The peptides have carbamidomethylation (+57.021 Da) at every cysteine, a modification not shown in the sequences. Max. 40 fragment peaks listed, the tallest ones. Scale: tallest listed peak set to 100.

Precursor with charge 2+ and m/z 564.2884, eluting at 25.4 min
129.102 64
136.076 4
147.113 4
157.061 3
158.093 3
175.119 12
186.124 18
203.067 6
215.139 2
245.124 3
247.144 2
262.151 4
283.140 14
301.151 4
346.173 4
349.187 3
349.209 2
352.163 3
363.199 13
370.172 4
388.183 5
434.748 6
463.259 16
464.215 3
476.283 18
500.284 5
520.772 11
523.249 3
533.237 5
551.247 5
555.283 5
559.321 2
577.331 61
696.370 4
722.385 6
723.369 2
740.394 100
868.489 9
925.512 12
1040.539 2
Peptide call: SN[+0.9840]GKYTITSR (almost certain)
PTMs: deamidation on N2; Chemical formula: C47H78N14O18; Theoretical neutral mass: 1126.5619 Da; Error: +0.3 ppm; Explained intensity: 78%; Backbone bonds with an ion: 9 of 9; Protein: Titin (TTN, Q8WZ42); Location: 2308-2317; Residues the ladder does not order: none
Explained peaks: y1 (175.119), y2 (262.151), y3 (363.199), y4 (476.283), y5 (577.331), y6 (740.394), y7 (868.489), y7²⁺ (434.748), y8 (925.512), y8²⁺ (463.259), y9 (1040.539), y9²⁺ (520.772), b2 (203.067), b4 (388.183), b5 (551.247), y1-NH3 (158.093), y2-NH3 (245.124), y3-NH3 (346.173), y5-H2O (559.321), y6-H2O (722.385), y6-NH3 (723.369), b4-H2O (370.172), b5-H2O (533.237), a5 (523.249), precursor-H2O²⁺ (555.283), int(GK) (186.124), int(TI) (215.139), int(N[+0.9840]GK) (301.151), int(GKY) (349.187), int(N[+0.9840]GKY) (464.215), immonium Y (136.076)

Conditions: Biological source: Homo sapiens. Recorded for this sample: clinical group: histologically normal; time: fetal; material: heart; extract: basic reversed-phase peptide fractionation; method: basic reversed-phase fractionation, LTQ Orbitrap Elite; fraction: 03. The proteins underwent trypsin digestion. Fragmentation: HCD.